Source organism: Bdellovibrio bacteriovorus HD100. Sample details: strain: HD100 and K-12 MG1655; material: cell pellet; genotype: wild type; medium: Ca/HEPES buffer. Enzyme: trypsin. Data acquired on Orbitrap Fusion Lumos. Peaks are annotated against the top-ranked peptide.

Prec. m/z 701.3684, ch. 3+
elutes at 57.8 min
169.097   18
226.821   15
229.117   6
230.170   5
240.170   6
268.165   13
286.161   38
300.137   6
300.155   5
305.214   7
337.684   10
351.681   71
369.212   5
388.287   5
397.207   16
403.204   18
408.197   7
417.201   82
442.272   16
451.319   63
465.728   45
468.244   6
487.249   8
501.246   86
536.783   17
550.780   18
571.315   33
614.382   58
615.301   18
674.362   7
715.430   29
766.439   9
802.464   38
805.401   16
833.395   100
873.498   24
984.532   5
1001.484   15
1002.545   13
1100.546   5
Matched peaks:
169.097,int. PA
229.117,int. VE
268.165,int. PAV
286.161,b2++
300.137,int. MPA
300.155,int. AVE
305.214,intact tag
351.681,b3++
397.207,int. PAVE
408.197,b4-H2O++
417.201,b4++
442.272,b1
451.319,y1
465.728,b5++
468.244,int. PAVEA
501.246,b6++
550.780,b7++
571.315,b2
614.382,y2
615.301,b8++
674.362,a3
715.430,y3
802.464,y4
805.401,a4
833.395,b4
873.498,y5
984.532,y6-H2O
1001.484,b6
1002.545,y6
1100.546,b7
Shortlist:
1) (+304.21)-HEMMPAVEASTYK(+304.21) | near certain, 99%
Bond coverage: 12 of 12 | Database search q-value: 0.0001 | Protein match: Uncharacterized protein (Bd2058, Q6MLF3) | Stretches of unproven order: none